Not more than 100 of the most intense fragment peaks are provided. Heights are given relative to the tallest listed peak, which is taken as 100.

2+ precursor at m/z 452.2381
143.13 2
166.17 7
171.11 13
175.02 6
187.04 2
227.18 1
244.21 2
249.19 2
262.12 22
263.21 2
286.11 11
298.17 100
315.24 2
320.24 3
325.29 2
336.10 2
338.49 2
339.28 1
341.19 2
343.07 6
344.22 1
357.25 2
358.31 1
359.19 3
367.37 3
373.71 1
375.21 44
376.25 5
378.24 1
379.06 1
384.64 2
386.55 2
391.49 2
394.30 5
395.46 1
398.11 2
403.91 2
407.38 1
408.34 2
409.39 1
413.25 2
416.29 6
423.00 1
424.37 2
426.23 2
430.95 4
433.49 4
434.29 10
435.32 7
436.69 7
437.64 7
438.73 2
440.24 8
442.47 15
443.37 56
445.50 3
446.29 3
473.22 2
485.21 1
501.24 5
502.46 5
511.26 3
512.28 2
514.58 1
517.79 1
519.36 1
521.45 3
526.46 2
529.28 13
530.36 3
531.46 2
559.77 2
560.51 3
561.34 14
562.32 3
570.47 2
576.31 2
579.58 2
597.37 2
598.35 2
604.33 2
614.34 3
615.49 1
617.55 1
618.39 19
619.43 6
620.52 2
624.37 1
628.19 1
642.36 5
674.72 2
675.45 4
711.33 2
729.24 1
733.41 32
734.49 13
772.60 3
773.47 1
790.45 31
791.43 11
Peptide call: IGDGWISR [0.99]
Mods: none
Calculated monoisotopic mass: 902.4610 Da
Share of listed intensity explained: 52%
Backbone bonds with an ion: 7 of 7
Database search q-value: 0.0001
Species: Trypanosoma brucei
Neutral mass: 902.462 Da
Interpreted peaks: 143.13 a2; 171.11 b2; 175.02 y1; 262.12 y2; 286.11 b3; 343.07 b4; 357.25 y3-H2O; 375.21 y3; 376.25 y3 M+1; 443.37 precursor-H2O 2+; 501.24 a5; 511.26 b5-H2O; 529.28 b5; 530.36 b5 M+1; 561.34 y4; 562.32 y4 M+1; 614.34 a6; 618.39 y5; 619.43 y5 M+1; 642.36 b6; 733.41 y6; 734.49 y6 M+1; 790.45 y7; 791.43 y7 M+1

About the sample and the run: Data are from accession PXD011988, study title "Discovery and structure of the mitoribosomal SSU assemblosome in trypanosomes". The origin of the sample is Trypanosoma brucei brucei TREU927. The sample: strain: TREU927; material: affinity-purified mitoribosomal small subunit assembly intermediate. Cleaved with trypsin. Instrument of acquisition: LTQ Orbitrap Elite. Fragment m/z values are accurate only to about 0.5.